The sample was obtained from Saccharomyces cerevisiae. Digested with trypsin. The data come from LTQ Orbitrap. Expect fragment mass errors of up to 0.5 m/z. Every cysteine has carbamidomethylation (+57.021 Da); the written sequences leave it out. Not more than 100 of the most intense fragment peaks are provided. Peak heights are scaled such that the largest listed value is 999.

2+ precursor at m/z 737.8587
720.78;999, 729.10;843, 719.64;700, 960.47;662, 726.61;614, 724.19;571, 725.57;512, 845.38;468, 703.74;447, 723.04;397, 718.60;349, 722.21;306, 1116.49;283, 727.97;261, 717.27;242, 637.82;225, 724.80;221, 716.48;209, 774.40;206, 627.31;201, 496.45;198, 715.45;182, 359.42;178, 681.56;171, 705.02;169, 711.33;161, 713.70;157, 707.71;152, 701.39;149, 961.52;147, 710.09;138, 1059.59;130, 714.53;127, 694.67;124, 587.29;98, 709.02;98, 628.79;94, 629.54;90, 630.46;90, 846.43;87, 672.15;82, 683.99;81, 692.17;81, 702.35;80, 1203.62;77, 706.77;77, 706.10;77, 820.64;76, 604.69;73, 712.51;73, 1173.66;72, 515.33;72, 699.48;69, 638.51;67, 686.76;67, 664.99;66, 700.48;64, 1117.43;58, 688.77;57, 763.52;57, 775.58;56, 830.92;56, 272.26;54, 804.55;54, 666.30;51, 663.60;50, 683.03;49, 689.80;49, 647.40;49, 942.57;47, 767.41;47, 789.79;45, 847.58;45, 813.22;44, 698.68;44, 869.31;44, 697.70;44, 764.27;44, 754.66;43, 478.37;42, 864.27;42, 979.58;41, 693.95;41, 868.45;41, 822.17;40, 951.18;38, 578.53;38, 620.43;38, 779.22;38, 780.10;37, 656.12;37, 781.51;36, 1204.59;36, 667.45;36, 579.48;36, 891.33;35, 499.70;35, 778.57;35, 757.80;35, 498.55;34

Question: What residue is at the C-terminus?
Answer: R = arginine.

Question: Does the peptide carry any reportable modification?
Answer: No, nothing to report.

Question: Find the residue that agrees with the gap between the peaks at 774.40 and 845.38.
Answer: Observed difference: 70.98. Matching residue: alanine (A). Residue mass: 71.04.

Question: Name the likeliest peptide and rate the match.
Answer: LSTNVDAFMHSPR [99%]

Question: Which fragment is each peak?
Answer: 272.26 y2+ | 478.37 y4-H2O+ | 515.33 b5+ | 587.29 y10++ | 627.31 y5+ | 637.82 y11++ | 681.56 y12++ | 701.39 b7+ | 702.35 b7+ iso1 | 729.10 p-H2O++ | 774.40 y6+ | 775.58 y6+ iso1 | 845.38 y7+ | 846.43 y7+ iso1 | 960.47 y8+ | 979.58 b9+ | 1059.59 y9+ | 1116.49 b10+ | 1117.43 b10+ iso1 | 1173.66 y10+ | 1203.62 b11+ | 1204.59 b11+ iso1

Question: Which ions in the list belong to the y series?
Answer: y2, y5, y6, y7, y8, y9, y10, y11 and y12.